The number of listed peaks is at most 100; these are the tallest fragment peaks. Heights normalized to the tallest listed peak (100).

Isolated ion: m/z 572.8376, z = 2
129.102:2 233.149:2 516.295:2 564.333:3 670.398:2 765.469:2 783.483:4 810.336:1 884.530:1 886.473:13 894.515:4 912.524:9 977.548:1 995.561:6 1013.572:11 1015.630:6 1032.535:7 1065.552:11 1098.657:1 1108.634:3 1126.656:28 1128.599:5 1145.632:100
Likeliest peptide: EQRKKIETL 0.99
PTMs: none
Mass error: -0.5 ppm
Explained intensity: 21%
Bond coverage: 5 of 8
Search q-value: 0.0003
Species: Homo sapiens
What each peak is: y2 233.149 | b5 670.398 | b6-18 765.469 | b6 783.483 | a7 884.530 | b7-18 894.515 | b7 912.524 | b8-18 995.561 | b8 1013.572 | y8 1015.630

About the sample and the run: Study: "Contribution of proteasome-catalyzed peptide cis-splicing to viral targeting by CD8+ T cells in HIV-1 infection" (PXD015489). Sample from Homo sapiens. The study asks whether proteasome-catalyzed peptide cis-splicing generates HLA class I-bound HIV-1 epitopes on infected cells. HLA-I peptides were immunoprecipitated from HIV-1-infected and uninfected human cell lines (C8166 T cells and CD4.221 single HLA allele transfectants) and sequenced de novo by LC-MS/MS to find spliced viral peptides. Conditions of this sample: strain: C8166; material: T cell line cells; treatment: uninfected; extract: HLA class I-bound peptides (W6/32 immunoprecipitation). A protease was not used on the sample before the peptides were measured. Mass spectrometer: Orbitrap Fusion Lumos.